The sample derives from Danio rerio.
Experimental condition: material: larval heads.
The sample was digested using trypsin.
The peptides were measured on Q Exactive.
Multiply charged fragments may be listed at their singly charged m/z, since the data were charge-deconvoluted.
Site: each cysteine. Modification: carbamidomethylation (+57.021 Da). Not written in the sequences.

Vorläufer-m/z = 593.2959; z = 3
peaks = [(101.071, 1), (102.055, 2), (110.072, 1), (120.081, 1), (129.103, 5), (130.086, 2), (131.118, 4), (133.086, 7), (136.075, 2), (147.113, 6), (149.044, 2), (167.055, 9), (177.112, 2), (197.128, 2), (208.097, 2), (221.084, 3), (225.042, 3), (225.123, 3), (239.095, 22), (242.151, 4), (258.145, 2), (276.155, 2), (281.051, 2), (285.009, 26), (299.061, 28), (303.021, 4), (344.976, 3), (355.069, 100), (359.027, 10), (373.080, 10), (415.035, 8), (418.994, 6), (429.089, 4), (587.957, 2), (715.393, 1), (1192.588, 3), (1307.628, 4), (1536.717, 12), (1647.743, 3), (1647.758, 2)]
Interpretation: LQTENGEFGRQLEEK
Est. probability: 0.90
PTMs: none
Calculated mass: 1776.8642 Da
Matched intensity: 15%
Cleavages seen: 4 of 14
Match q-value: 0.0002
Order not shown by the fragments: L1-Q2, T3-N5, G6-E13
Peaks accounted for:
101.071: immonium Q
102.055: immonium E
120.081: immonium F
129.103: y1-H2O
130.086: y1-NH3
147.113: y1
225.123: b2-NH3
242.151: b2
258.145: y2-H2O
276.155: y2
1192.588: y10
1536.717: y13
1647.758: y14-NH3